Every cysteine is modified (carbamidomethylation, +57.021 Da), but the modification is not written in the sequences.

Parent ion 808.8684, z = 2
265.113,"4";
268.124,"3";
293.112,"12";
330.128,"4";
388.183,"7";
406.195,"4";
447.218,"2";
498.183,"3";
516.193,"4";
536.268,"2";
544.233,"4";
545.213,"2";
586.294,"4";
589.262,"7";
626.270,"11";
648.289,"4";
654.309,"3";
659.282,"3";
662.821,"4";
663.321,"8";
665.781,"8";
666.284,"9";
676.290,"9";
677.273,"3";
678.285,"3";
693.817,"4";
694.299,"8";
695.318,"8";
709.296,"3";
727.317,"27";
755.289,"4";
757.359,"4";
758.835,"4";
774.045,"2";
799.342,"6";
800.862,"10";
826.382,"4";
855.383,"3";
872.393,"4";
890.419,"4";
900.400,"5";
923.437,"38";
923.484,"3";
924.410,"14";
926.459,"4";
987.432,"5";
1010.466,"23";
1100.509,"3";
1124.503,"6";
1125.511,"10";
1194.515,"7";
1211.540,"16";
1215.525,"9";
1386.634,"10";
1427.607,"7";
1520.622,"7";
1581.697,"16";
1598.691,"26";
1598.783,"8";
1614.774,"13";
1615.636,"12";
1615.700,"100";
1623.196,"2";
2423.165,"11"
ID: EYLSNSPVTYQCR
Estimated probability: 99%
Also possible: none found
Protein: Complement factor H (A0A8C9YDB2)
Measured neutral mass: 1615.722 Da
Stretches of unproven order: E1-Y2, Y10-R13
Labelled peaks:
923.437,y(7)
727.317,y(5)
1010.466,y(8)
1211.540,y(10)
293.112,b(2)
626.270,y(4)
676.290,b(6)-18
694.299,b(6)
1194.515,y(10)-17
388.183,b(3)-18
589.262,b(5)-18
1124.503,y(9)
406.195,b(3)
890.419,b(8)
662.821,y(11)(2+)
826.382,y(6)
265.113,a(2)
677.273,b(6)-17
709.296,y(5)-18
654.309,y(11)-17(2+)

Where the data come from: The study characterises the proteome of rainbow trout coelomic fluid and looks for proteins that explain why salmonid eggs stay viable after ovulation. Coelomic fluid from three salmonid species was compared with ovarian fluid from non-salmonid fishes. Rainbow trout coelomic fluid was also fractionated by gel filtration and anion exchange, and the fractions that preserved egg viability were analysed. The proteins were cleaved with trypsin. Spectra from timsTOF Pro.